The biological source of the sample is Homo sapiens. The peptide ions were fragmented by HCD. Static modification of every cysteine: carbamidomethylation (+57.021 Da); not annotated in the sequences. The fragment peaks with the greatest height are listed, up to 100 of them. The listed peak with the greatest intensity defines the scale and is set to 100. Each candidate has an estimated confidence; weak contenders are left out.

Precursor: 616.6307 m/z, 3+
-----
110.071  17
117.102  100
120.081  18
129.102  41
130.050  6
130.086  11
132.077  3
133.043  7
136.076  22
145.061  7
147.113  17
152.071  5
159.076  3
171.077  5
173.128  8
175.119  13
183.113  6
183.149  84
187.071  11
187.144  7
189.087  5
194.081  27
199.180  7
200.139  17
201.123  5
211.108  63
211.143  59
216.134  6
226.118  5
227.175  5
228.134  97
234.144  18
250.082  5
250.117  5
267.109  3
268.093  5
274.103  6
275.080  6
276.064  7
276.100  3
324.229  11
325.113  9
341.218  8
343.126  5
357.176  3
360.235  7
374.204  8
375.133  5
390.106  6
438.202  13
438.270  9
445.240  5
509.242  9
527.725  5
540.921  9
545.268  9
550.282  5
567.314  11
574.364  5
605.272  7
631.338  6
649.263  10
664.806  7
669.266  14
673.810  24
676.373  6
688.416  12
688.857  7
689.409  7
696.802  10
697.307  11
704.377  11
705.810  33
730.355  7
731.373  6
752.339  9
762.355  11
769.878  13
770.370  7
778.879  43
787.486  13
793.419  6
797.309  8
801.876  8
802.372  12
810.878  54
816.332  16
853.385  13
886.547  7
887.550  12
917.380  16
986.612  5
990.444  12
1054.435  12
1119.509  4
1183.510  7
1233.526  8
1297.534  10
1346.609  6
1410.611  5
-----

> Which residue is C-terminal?
Lysine [K].

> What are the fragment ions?
147.113 y1, 234.144 y2, 438.202 y4, 509.242 y5, 669.266 y6, 816.332 y7, 917.380 y8, 1054.435 y9, 527.725 y9^2, 1297.534 y11, 649.263 y11^2, 1410.611 y12, 705.810 y12^2, 762.355 y13^2, 810.878 y14^2, 540.921 y14^3, 228.134 b2, 438.270 b4, 129.102 y1-18, 130.086 y1-17, 216.134 y2-18, 374.204 y4-64, 445.240 y5-64, 605.272 y6-64, 752.339 y7-64, 853.385 y8-64, 990.444 y9-64, 1233.526 y11-64, 1346.609 y12-64, 673.810 y12-64^2, 696.802 y12-18^2, 697.307 y12-17^2, 730.355 y13-64^2, 778.879 y14-64^2, 801.876 y14-18^2, 802.372 y14-17^2, 211.108 b2-17, 200.139 a2, 276.100 int(AGM(+15.99)), 324.229 int(PIL), 341.218 int(ILN), 357.176 int(LNE), 567.314 int(PILNE), 704.377 int(PILNEH), 110.071 imm. H, 120.081 imm. F, 133.043 imm. C(cam)

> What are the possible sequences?
VQPILNEHTFCAGM(+15.99)SK
Probability correct: 99%